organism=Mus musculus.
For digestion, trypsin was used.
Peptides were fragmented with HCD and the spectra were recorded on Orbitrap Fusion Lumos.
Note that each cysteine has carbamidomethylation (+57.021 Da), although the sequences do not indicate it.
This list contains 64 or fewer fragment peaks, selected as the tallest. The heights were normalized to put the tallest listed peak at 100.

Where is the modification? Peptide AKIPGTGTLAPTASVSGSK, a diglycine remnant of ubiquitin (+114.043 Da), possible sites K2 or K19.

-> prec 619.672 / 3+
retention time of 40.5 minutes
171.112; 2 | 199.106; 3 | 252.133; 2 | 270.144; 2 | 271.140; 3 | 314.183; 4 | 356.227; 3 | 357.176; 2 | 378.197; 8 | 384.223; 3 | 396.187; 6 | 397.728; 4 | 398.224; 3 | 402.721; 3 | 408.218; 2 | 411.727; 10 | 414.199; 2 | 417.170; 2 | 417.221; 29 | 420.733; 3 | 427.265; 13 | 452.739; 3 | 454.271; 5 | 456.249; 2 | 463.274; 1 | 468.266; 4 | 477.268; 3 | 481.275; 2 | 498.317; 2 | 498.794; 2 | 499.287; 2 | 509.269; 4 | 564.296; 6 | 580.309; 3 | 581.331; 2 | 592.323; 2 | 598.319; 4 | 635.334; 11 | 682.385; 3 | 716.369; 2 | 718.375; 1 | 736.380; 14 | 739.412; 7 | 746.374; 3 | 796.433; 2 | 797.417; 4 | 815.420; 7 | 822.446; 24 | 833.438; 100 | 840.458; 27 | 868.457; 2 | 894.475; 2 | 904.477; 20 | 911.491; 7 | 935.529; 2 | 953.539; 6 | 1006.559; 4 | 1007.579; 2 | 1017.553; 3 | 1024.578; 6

Modification site K2, peptide AK[GG]IPGTGTLAPTASVSGSK. The ion evidence from y9++ at 417.221, y9 at 833.438 and b8 at 840.458 matches a modified K2 and not a modification on K19.

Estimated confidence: very high
Peak labels:
171.112,PT-CO internal
199.106,PT internal
252.133,APT-H2O internal
270.144,APT internal
314.183,b2
356.227,K[GG]I internal
357.176,PTAS internal
378.197,y4
408.218,y9-H2O++
411.727,b8-H2O++
414.199,PGTGT internal
417.221,y9++
420.733,b8++
427.265,b3
452.739,y10++
468.266,b9-H2O++
477.268,y5
564.296,y6
581.331,b5
635.334,y7
682.385,b6
718.375,y8-H2O
736.380,y8
739.412,b7
815.420,y9-H2O
822.446,b8-H2O
833.438,y9
840.458,b8
904.477,y10
935.529,b9-H2O
953.539,b9
1006.559,b10-H2O
1017.553,y11
1024.578,b10